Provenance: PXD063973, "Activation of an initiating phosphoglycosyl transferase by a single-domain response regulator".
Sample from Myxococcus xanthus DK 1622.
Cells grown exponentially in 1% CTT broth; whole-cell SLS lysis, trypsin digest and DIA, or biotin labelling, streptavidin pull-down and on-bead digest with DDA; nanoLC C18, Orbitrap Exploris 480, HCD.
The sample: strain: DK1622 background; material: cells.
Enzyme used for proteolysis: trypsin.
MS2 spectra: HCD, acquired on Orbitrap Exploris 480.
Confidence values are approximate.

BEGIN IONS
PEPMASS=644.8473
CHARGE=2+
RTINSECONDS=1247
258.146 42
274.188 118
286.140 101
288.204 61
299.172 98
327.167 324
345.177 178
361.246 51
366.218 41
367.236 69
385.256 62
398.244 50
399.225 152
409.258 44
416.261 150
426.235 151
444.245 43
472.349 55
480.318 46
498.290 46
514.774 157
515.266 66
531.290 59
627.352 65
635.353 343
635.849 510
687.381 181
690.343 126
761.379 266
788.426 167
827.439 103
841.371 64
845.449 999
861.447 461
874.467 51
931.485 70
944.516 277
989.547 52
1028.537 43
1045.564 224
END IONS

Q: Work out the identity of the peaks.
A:
258.146	int. GVT
286.140	int. DLG
327.167	b4-H2O
345.177	b4
416.261	y4
426.235	b5-H2O
444.245	b5
514.774	y11-NH3 2+
531.290	y5
687.381	y7
788.426	y8
827.439	y9-H2O
845.449	y9
944.516	y10
1028.537	y11-NH3
1045.564	y11

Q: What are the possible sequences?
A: SGVTVGTGVDLGAR
ID confidence: 99%

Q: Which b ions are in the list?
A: b4 and b5.